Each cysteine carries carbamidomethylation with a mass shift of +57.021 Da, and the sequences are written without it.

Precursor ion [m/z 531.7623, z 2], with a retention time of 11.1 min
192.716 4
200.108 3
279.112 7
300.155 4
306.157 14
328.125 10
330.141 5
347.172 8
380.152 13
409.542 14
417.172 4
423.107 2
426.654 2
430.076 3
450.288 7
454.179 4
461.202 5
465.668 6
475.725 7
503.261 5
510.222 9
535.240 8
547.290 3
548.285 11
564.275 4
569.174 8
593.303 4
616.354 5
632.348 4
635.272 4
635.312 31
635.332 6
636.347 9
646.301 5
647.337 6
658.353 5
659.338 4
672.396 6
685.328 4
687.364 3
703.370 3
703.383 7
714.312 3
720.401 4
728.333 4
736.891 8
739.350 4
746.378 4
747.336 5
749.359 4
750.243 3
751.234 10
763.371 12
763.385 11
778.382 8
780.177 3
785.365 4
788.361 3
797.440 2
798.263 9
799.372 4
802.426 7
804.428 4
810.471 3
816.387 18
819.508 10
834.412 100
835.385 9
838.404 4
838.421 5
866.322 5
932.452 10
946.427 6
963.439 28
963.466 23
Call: VEAQSELMR
Reliability: confident, 99%
Chemical formula: C43H75N13O16S
Mass error: -7.0 ppm
Intensity explained: 37%
Bond coverage: 6 of 8
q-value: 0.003
Source protein: Small ribosomal subunit protein bS20 (rpsT, P0CAW3)
Species: Caulobacter vibrioides
Neutral mass: 1061.510 Da
Specificity: one end was not made by the enzyme
Residues the ladder does not order: E6-L7, M8-R9
Peak labels: y7 (834.412), y5 (635.312), y8 (963.466), y7-H2O (816.387), y2 (306.157), y6 (763.371), y4 (548.285), y8-NH3 (946.427), int. SELM (461.202), b3 (300.155), b7-H2O (739.350)

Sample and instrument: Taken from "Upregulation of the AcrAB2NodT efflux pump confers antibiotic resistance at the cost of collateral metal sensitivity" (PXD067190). Taxonomy: Caulobacter vibrioides. Recorded for this sample: material: whole cells (total protein fraction). Proteolysis: trypsin. The instrument used was timsTOF Pro.